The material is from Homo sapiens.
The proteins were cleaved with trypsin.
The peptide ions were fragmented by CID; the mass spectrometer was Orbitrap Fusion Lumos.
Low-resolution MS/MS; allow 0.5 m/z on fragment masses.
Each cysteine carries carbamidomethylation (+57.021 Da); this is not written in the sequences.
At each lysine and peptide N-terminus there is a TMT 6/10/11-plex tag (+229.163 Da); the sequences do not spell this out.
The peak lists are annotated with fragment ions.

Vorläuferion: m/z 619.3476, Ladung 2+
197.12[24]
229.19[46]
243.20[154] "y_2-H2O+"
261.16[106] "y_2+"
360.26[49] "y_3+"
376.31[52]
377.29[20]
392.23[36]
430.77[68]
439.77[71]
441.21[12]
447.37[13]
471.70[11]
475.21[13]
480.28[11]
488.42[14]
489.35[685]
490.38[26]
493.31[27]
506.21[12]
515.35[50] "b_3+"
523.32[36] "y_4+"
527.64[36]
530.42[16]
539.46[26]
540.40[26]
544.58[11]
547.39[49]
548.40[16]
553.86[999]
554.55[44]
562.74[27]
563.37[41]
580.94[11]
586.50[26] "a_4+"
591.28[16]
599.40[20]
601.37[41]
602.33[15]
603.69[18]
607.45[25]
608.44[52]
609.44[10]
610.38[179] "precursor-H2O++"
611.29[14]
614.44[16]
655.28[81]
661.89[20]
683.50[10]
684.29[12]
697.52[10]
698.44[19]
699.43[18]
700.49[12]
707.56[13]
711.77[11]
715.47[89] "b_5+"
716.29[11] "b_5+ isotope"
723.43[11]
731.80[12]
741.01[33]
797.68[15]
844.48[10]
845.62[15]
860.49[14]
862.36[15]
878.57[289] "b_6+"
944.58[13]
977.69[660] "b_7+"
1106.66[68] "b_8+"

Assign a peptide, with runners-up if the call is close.
VGEVTYVEL [99%]

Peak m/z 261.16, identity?
Identity of m/z 261.16: y_2+ - the last 2 residues (EL), charge 1+.

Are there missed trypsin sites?
Count: 0.